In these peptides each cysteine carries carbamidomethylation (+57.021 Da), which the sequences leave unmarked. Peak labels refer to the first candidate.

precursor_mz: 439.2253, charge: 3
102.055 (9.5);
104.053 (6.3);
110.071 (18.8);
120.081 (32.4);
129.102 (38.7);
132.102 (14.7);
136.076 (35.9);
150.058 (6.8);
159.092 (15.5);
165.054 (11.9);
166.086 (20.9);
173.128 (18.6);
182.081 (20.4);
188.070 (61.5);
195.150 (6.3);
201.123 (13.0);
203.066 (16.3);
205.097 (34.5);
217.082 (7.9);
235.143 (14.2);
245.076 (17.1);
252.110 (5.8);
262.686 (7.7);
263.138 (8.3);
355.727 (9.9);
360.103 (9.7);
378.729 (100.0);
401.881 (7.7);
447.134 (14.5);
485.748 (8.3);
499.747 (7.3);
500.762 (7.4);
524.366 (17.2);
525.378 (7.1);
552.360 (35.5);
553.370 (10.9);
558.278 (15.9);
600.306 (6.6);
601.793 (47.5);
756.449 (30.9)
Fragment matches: imm. E = 102.06, imm. W = 159.09, a2 = 173.13, b2 = 201.12, y1 = 205.10, int DED = 360.10, y6^2 = 378.73, int SDED = 447.13, b9^2 = 499.75, y8^2 = 500.76, int PRKGI = 552.36, y9^2 = 558.28, y10^2 = 601.79, y6 = 756.45
Proposed peptide: LSDEDPRKGIW
Match confidence: high, 99%
Modified residues: none | Precursor error: -2.1 ppm | Explained intensity: 46% | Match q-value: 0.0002 | Protein match: Talin-2 (TLN2, Q9Y4G6) | Taxon: Homo sapiens | Order taken from the database: E4-D5, P6-G9

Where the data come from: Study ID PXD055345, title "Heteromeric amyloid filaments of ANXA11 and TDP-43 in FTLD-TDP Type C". Organism(s): Homo sapiens. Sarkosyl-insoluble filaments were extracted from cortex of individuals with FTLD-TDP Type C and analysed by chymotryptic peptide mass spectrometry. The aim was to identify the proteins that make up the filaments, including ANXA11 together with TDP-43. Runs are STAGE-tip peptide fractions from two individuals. Conditions of this sample: material: prefrontal cortex, sarkosyl-insoluble filament extract; clinical group: FTLD-TDP type C; extract: sarkosyl-insoluble, chymotrypsin digest; fraction: 2. Digest: chymotrypsin. Which instrument and fragmentation? Q Exactive Plus and HCD.